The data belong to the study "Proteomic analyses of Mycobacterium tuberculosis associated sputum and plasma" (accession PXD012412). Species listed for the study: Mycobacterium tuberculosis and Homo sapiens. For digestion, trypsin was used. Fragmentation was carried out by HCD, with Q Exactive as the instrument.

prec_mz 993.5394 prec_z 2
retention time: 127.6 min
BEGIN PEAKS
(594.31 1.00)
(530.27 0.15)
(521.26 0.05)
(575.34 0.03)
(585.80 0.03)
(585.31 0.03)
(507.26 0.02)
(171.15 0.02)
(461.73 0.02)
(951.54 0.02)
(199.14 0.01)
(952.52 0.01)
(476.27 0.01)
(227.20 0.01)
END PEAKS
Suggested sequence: M[+15.9949]QAAYQKVVAGVANALAHK (unlikely)
Precursor neutral mass: 1985.064 Da
Assigned peaks:
BEGIN PEAKS
(594.31 1.00) none
(530.27 0.15) none
(521.26 0.05) none
(575.34 0.03) y12^2
(585.80 0.03) none
(585.31 0.03) none
(507.26 0.02) none
(171.15 0.02) none
(461.73 0.02) none
(951.54 0.02) y10
(199.14 0.01) none
(952.52 0.01) none
(476.27 0.01) y10^2
(227.20 0.01) none
END PEAKS